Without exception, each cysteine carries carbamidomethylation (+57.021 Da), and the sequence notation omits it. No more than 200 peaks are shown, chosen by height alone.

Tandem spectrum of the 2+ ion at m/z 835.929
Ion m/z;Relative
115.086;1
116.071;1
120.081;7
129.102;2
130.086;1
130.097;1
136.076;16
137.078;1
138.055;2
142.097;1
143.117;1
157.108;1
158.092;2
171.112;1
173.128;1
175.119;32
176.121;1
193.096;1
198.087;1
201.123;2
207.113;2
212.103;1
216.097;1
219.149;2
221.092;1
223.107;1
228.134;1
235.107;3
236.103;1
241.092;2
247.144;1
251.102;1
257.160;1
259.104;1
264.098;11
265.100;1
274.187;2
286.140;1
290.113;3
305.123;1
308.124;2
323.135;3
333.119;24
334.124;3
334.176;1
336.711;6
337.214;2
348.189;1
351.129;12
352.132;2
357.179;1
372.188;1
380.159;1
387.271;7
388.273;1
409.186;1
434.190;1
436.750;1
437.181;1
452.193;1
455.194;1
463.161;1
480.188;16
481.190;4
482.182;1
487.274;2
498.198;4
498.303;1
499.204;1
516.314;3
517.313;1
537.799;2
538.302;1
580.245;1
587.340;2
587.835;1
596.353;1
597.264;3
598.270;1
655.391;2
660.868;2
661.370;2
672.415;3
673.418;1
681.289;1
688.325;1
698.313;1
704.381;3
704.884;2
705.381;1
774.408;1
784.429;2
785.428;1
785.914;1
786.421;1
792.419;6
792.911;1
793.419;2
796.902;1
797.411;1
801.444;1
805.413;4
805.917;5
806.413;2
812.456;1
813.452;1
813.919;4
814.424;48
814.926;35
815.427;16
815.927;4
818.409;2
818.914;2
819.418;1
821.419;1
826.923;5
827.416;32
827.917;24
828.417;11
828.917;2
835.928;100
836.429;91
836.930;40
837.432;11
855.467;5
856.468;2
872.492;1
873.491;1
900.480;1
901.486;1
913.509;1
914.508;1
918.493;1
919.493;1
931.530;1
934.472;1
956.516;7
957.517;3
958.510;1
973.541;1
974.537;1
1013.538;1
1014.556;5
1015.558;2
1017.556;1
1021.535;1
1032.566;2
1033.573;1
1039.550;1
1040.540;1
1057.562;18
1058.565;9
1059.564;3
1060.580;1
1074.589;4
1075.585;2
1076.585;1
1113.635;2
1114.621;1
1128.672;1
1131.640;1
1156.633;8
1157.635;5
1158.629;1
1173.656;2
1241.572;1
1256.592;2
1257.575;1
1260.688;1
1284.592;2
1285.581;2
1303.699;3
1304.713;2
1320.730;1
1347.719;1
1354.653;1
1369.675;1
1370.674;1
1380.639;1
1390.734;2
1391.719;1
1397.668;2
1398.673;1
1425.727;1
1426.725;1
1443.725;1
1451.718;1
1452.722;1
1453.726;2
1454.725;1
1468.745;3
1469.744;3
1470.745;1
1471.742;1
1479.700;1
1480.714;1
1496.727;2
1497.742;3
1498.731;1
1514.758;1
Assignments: y1 +R = 175.119, y2 +V = 274.187, y3 +I = 387.271, y4 +E = 516.314, y5 +R = 672.415, y7 +AE = 872.492, y7(2+) = 436.750, y8 +T = 973.541, y8(2+) = 487.274, y9 +T = 1074.589, y9(2+) = 537.799, y10 +V = 1173.656, y11 +F = 1320.730, y11(2+) = 660.868, y12(2+) +S = 704.381, y13(2+) +Y = 785.914, b2 +[Carbamyl]-GY = 264.098, b3 +S = 351.129, b4 +F = 498.198, b5 +V = 597.264, b6 +T = 698.313, b11 = 1284.592, b12 +I = 1397.668, b13 +V = 1496.727, y1-H2O = 157.108, y1-NH3 = 158.092, y2-NH3 = 257.160, y4-H2O = 498.303, y5-NH3 = 655.391, y6-NH3 = 784.429, y7-NH3 = 855.467, y8-NH3 = 956.516, y9-NH3 = 1057.562, y10-NH3 = 1156.633, y11-NH3 = 1303.699, y12-NH3 = 1390.734, b3-H2O = 333.119, b4-H2O = 480.188, b12-NH3 = 1380.639, b13-NH3 = 1479.700, a2 = 236.103, a3 = 323.135, a11 = 1256.592, a12 = 1369.675, a13 = 1468.745, p-H2O(2+) = 826.923, p-NH3(2+) = 827.416, p(2+) = 835.928, internal VT-CO = 173.128, internal VT = 201.123, internal SF-CO = 207.113, internal FV-CO = 219.149, internal YS-CO = 223.107, internal SF = 235.107, internal FV = 247.144, internal YS = 251.102, internal SFV = 334.176, internal FVT = 348.189, imm. F = 120.081, imm. Y = 136.076, imm. Y isotope = 137.078, y1 isotope = 176.121, b2 isotope = 265.100, b3-H2O isotope = 334.124, b3 isotope = 352.132, y3 isotope = 388.273, b4-H2O isotope = 481.190, b4 isotope = 499.204, y4 isotope = 517.313, y9(2+) isotope = 538.302, b5 isotope = 598.270, y11(2+) isotope = 661.370, y5 isotope = 673.418, y12(2+) isotope = 704.884, y12(2+) 2nd isotope = 705.381, y6-NH3 isotope = 785.428, y13(2+) isotope = 786.421, p-NH3(2+) isotope = 827.917, p-NH3(2+) 2nd isotope = 828.417, p-NH3(2+) 3rd isotope = 828.917, p(2+) isotope = 836.429, p(2+) 2nd isotope = 836.930, p(2+) 3rd isotope = 837.432, y7-NH3 isotope = 856.468, y7 isotope = 873.491, y8-NH3 isotope = 957.517, y8 isotope = 974.537, y9-NH3 isotope = 1058.565, y9-NH3 2nd isotope = 1059.564, y9 isotope = 1075.585, y9 2nd isotope = 1076.585, y10-NH3 isotope = 1157.635, y10-NH3 2nd isotope = 1158.629, y11-NH3 isotope = 1304.713, a12 isotope = 1370.674, b12 isotope = 1398.673, a13 isotope = 1469.744, a13 2nd isotope = 1470.745, a13 3rd isotope = 1471.742, b13-NH3 isotope = 1480.714, b13 isotope = 1497.742
Top candidate: [Carbamyl]-GYSFVTTAEREIVR
Confidence in the match: 99%
Other candidates: n/a
Calculated mass: 1669.8424 Da
Backbone bonds with an ion: 12 of 13
Neutral mass: 1669.843 Da

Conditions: Origin (species): Homo sapiens. Conditions of this sample: material: lung tissue; clinical group: lung squamous cell carcinoma tumor; method: label-free LC-MS/MS, Q Exactive, basic reversed-phase fractionation; fraction: bRPLC fraction 03. Enzyme used for proteolysis: trypsin. Ions fragmented via HCD.